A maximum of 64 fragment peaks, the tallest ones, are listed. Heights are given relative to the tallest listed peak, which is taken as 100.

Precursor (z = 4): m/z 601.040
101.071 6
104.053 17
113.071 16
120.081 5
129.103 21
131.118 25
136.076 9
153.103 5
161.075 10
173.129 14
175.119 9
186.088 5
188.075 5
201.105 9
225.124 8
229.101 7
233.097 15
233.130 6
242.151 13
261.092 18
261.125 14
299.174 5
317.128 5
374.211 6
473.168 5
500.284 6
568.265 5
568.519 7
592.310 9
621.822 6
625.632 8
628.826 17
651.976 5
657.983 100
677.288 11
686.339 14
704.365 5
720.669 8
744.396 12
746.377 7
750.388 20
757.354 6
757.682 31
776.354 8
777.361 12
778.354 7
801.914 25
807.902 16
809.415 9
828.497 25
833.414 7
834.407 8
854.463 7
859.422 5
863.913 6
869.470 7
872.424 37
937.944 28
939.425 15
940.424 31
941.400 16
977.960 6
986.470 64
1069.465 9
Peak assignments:
175.12,y1+ +R
628.83,y10++
686.34,y11++ +D
750.39,y12++ +K
807.90,y13++ +D
872.42,y14++ +E
937.94,y15++ +M
625.63,y15+++
986.47,y16++ +P
657.98,y16+++
720.67,y18+++ +GM
242.15,b2+ +LQ
299.17,b3+ +G
863.91,y14-NH3++
977.96,y16-NH3++
225.12,b2-NH3+
186.09,int QG
201.11,int MP-CO
229.10,int MP
233.10,int ME-CO
261.09,int ME
317.13,int QGM
101.07,imm(Q)
104.05,imm(M)
120.08,imm(F)
136.08,imm(Y)
Suggested sequence: LQGMPMEDKDINREFTYASR 0.99
Theoretical neutral mass: 2400.1202 Da
Backbone bonds with an ion: 10 of 19
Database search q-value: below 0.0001
Organism: Nitratidesulfovibrio vulgaris
Observed mass: 2400.131 Da
Order taken from the database: L1-Q2, I11-S19

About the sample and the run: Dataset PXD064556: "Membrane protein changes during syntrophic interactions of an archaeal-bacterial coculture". The study covers Nitratidesulfovibrio vulgaris str. Hildenborough and Methanococcus maripaludis S2. Digestion enzyme: trypsin. Fragmentation: HCD; instrument: Orbitrap Exploris 480.